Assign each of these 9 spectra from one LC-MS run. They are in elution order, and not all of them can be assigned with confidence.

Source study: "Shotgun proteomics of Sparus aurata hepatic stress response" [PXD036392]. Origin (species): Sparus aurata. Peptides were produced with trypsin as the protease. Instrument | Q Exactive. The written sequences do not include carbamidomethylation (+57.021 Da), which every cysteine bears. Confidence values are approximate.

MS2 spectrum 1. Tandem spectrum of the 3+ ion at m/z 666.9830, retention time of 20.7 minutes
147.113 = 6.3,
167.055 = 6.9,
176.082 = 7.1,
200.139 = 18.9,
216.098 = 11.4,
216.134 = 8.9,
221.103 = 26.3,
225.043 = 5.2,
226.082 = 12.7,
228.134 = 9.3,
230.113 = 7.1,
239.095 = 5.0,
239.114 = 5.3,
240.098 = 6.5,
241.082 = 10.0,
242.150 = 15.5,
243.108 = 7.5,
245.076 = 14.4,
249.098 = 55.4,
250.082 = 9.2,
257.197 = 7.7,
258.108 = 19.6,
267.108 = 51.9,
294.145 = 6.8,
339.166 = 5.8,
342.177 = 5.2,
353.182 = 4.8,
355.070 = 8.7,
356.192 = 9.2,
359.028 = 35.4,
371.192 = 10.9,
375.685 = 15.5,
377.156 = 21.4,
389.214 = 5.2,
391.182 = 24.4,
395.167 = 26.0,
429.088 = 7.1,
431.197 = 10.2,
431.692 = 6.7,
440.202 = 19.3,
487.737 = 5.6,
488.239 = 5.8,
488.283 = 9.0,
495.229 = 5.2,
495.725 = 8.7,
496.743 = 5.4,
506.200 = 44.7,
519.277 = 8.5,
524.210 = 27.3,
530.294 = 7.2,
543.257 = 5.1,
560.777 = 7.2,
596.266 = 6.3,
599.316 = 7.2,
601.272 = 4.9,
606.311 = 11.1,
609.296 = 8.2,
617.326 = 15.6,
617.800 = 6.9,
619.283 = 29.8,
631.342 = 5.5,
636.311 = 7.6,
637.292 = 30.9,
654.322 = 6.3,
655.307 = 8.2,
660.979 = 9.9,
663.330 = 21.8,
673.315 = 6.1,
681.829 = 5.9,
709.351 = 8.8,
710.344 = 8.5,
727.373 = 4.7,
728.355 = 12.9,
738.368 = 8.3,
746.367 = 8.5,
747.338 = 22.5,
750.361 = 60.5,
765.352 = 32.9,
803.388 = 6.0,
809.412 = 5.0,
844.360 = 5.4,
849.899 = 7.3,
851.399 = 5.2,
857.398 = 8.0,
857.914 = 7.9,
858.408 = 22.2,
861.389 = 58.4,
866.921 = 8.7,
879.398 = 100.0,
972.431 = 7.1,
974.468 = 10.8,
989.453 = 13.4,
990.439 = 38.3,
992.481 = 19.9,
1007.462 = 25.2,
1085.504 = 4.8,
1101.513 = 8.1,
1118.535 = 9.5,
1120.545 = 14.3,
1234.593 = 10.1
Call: EHQELQNLQESGSKKED, almost certain, 99%
PTMs: none; Calculated mass: 1997.9290 Da; Mass error: -0.9 ppm; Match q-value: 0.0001
Peak assignments: [(879.398, "b7"), (750.361, "y7"), (861.389, "b7-H2O"), (249.098, "b2-H2O"), (267.108, "b2"), (506.200, "b4-H2O"), (990.439, "y9-NH3"), (765.352, "b6"), (637.292, "b5"), (619.283, "b5-H2O"), (524.210, "b4"), (395.167, "b3"), (1007.462, "y9"), (391.182, "y3"), (747.338, "b6-H2O"), (858.408, "y15-NH3²⁺"), (663.330, "y6"), (377.156, "b3-H2O"), (992.481, "b8"), (258.108, "int QE"), (440.202, "b7²⁺"), (200.139, "int NL-CO"), (242.150, "int LQ"), (375.685, "y7²⁺"), (245.076, "y2-H2O"), (1120.545, "b9"), (989.453, "y9-H2O"), (606.311, "y5"), (371.192, "int QEL"), (974.468, "b8-H2O"), (431.197, "b7-H2O²⁺"), (1234.593, "y11"), (660.979, "precursor-H2O³⁺"), (228.134, "int NL"), (356.192, "int LQN"), (216.134, "int SK"), (866.921, "y15²⁺"), (495.725, "y9-NH3²⁺"), (519.277, "y4"), (738.368, "y13²⁺"), (609.296, "a5"), (857.914, "y15-H2O²⁺"), (257.197, "int KK"), (243.108, "int QN"), (560.777, "b9²⁺"), (230.113, "int QE-CO"), (617.800, "y11²⁺"), (431.692, "b7-NH3²⁺"), (240.098, "int QE-H2O"), (673.315, "y12-NH3²⁺"), (681.829, "y12²⁺"), (488.239, "b8-H2O²⁺ isotope"), (487.737, "b8-H2O²⁺"), (496.743, "b8²⁺"), (239.114, "a2"), (851.399, "a7"), (495.229, "y9-H2O²⁺"), (353.182, "int QEL-H2O")]

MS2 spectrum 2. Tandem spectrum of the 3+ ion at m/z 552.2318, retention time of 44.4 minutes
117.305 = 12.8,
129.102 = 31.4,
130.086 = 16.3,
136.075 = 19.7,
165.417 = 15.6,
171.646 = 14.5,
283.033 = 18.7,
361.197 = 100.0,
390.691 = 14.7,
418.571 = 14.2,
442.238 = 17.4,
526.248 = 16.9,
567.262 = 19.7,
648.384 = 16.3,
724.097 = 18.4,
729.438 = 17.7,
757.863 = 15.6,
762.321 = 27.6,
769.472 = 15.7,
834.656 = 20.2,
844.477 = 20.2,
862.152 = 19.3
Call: MSDMGPDKTDTDWR, about even, 60%; or anything else, about even, 40%
Peak assignments: [(361.197, "y2"), (762.321, "y13²⁺"), (567.262, "y9²⁺")]

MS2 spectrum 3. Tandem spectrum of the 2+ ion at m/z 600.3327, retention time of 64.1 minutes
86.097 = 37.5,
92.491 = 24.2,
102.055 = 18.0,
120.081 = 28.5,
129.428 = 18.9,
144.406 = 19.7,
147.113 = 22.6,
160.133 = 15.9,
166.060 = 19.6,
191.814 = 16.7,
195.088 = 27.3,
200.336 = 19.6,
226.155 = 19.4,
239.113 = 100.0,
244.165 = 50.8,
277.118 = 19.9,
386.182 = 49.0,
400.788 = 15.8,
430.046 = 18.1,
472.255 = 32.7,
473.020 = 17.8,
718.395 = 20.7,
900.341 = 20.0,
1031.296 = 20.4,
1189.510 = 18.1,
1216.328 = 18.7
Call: THFPVQFVPK, highly likely, 90%
PTMs: none; Calculated mass: 1198.6499 Da; Mass error: +0.8 ppm; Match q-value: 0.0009
Peak assignments: [(239.113, "b2"), (244.165, "y2"), (386.182, "b3"), (472.255, "int FPVQ"), (120.081, "F immonium"), (147.113, "y1"), (226.155, "y2-H2O")]

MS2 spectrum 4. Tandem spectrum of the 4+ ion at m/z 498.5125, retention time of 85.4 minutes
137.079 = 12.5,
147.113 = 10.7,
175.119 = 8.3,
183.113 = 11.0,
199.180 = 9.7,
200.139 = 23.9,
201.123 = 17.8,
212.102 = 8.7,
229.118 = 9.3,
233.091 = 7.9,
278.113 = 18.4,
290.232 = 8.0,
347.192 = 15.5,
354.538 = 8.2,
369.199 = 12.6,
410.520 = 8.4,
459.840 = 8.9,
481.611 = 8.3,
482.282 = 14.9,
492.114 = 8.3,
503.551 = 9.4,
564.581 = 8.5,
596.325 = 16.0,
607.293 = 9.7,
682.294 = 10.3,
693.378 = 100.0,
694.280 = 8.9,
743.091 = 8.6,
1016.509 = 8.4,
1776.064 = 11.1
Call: ILLHMDNAYNIPNLHGR, highly likely, 90%
PTMs: none; Calculated mass: 1990.0207 Da; Mass error: +0.1 ppm; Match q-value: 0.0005
Peak assignments: [(693.378, "y6"), (278.113, "int YN"), (596.325, "y5"), (347.192, "y6²⁺"), (482.282, "y4"), (369.199, "y3"), (199.180, "a2"), (212.102, "int PN"), (175.119, "y1")]

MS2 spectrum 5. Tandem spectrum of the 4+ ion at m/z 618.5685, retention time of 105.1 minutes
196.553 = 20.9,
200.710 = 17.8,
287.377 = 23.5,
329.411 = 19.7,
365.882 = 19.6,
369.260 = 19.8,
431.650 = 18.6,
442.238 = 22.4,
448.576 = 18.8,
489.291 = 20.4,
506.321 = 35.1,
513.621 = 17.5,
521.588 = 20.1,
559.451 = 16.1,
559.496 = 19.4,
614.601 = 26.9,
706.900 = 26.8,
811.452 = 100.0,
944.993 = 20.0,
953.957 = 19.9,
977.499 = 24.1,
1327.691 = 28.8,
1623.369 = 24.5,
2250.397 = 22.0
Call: VIRHPNYNSWNIDNDIM[+15.9949]LIK, about even, 60%; or anything else, about even, 40%
Peak assignments: [(506.321, "b4"), (977.499, "y8"), (489.291, "b4-NH3"), (369.260, "b3")]

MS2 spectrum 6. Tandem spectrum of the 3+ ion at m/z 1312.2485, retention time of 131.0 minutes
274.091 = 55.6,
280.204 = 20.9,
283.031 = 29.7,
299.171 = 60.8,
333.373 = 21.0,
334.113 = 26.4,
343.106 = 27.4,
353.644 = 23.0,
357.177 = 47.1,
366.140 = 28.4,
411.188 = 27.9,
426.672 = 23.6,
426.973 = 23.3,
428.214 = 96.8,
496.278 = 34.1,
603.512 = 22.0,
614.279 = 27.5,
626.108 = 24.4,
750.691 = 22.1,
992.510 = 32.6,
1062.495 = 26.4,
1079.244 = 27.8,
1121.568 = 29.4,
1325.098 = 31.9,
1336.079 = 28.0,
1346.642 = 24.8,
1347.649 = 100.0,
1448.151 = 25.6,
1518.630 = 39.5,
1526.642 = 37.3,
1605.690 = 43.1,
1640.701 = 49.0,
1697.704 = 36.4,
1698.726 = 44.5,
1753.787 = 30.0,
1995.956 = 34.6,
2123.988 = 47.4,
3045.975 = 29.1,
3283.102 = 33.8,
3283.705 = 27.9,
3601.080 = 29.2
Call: ALNEIDAGVCEDMTYEEIQENYPEEFALRDQDK, highly likely, 90%
PTMs: only the fixed ones; Calculated mass: 3933.7197 Da; Mass error: +1.0 ppm; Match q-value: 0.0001
Peak assignments: [(1347.649, "y11"), (428.214, "b4"), (299.171, "b3"), (2123.988, "y17"), (357.177, "int LNE"), (1526.642, "y24²⁺"), (1697.704, "y28²⁺"), (992.510, "y8"), (1753.787, "y14"), (1121.568, "y9"), (411.188, "b4-NH3"), (1062.495, "y17²⁺")]

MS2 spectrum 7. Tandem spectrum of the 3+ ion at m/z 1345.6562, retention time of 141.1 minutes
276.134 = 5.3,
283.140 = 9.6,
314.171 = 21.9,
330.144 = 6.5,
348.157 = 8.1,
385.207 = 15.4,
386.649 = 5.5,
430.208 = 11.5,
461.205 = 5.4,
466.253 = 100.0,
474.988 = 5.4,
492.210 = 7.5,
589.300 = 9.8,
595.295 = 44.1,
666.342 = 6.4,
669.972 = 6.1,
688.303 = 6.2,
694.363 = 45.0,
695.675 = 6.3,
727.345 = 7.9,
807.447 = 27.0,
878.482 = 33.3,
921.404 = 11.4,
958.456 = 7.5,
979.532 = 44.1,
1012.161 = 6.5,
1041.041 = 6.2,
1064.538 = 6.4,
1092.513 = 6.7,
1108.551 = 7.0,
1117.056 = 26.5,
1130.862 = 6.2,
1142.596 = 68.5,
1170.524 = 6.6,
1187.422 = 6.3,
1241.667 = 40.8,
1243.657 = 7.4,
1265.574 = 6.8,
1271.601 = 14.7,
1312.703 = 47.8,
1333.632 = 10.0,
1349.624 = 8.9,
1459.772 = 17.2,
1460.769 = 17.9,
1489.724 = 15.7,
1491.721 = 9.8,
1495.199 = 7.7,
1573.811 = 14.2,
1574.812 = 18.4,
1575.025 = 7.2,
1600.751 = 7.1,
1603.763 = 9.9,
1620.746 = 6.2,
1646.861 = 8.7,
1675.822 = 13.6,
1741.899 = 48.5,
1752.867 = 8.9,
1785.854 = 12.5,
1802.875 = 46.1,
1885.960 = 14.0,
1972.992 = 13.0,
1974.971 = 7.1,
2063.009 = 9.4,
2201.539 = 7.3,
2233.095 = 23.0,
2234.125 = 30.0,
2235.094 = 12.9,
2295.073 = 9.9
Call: ALEAFGLDSDKWGVNAQPYSGSPANFAVYTAIVEPHGR, almost certain, 99%
PTMs: none; Calculated mass: 4033.9599 Da; Mass error: -3.2 ppm; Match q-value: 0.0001
Peak assignments: [(466.253, "y4"), (1142.596, "y10"), (1741.899, "y16"), (1312.703, "y12"), (1802.875, "b17"), (694.363, "y6"), (595.295, "y5"), (979.532, "y9"), (1241.667, "y11"), (878.482, "y8"), (807.447, "y7"), (1117.056, "y21²⁺"), (2233.095, "y21"), (314.171, "b3"), (1574.812, "y14 isotope"), (1460.769, "y13 isotope"), (1459.772, "y13"), (1489.724, "b14"), (385.207, "b4"), (1573.811, "y14"), (1885.960, "y18"), (1972.992, "y19"), (1785.854, "b17-NH3"), (430.208, "int DKW"), (1333.632, "b12"), (1603.763, "b15"), (589.300, "b6"), (283.140, "int PAN"), (2063.009, "b19"), (348.157, "int EAF"), (492.210, "int PYSGS"), (1108.551, "y21-NH3²⁺"), (330.144, "int EAF-H2O"), (276.134, "int AFG")]

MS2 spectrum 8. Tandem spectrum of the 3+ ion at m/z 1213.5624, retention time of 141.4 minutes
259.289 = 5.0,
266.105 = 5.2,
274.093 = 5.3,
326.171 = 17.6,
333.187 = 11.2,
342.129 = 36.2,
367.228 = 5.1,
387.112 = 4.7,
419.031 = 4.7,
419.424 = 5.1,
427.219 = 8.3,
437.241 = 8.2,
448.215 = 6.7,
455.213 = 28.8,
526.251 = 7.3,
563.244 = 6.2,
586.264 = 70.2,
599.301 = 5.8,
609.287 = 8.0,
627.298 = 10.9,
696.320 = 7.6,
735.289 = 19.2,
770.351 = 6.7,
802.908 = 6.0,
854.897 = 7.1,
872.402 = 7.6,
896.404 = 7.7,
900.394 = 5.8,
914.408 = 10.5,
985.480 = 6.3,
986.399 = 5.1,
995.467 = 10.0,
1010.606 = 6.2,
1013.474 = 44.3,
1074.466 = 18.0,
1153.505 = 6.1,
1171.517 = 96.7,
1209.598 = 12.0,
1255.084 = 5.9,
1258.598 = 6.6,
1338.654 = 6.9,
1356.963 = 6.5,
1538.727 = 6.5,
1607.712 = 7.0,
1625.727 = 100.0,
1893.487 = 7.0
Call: LGLGIDDDDVPVEEATSTSVPDEIPPLEGDDDASR, highly likely, 90%
PTMs: none; Calculated mass: 3637.6643 Da; Mass error: +0.3 ppm; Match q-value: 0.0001
Peak assignments: [(1625.727, "y15"), (1171.517, "y11"), (586.264, "y11²⁺"), (1013.474, "b10"), (342.129, "int PDE"), (455.213, "int PVEE"), (735.289, "y7"), (1074.466, "y10"), (326.171, "int PVE"), (1209.598, "b12"), (333.187, "y3"), (627.298, "int PVEEAT"), (914.408, "b9"), (995.467, "b10-H2O"), (437.241, "int EIPP"), (609.287, "int PPLEGD"), (896.404, "b9-H2O"), (526.251, "int PVEEA"), (1607.712, "y15-H2O"), (1338.654, "b13"), (448.215, "y4"), (1538.727, "b15"), (985.480, "a10"), (563.244, "y5"), (1153.505, "y11-H2O")]

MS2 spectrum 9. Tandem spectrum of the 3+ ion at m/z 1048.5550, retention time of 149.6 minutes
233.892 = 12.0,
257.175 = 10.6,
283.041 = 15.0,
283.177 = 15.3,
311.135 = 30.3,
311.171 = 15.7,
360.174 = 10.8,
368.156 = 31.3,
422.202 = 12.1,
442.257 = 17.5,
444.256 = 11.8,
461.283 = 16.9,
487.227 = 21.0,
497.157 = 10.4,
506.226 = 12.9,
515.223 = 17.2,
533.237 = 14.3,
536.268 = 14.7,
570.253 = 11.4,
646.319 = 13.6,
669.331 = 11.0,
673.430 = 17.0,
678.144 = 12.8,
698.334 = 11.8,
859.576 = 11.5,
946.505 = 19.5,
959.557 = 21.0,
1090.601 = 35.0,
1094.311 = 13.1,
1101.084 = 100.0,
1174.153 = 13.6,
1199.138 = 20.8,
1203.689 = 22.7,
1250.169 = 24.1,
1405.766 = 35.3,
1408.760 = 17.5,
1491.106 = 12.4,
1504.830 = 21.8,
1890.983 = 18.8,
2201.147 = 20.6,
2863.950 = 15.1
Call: EQAGFITPVPGGVGPMTVAMLMANTVLSAKR, highly likely, 90%
PTMs: none; Calculated mass: 3142.6341 Da; Mass error: +2.9 ppm; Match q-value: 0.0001
Peak assignments: [(1101.084, "y22²⁺"), (1405.766, "y13"), (1090.601, "y10"), (368.156, "b4-H2O"), (311.135, "b3-H2O"), (1203.689, "y11"), (1504.830, "y14"), (959.557, "y9"), (1199.138, "y24²⁺"), (2201.147, "y22"), (1890.983, "y18"), (515.223, "b5-H2O"), (673.430, "y6"), (461.283, "y4"), (311.171, "int VPGG"), (533.237, "b5"), (646.319, "b6"), (444.256, "y4-NH3")]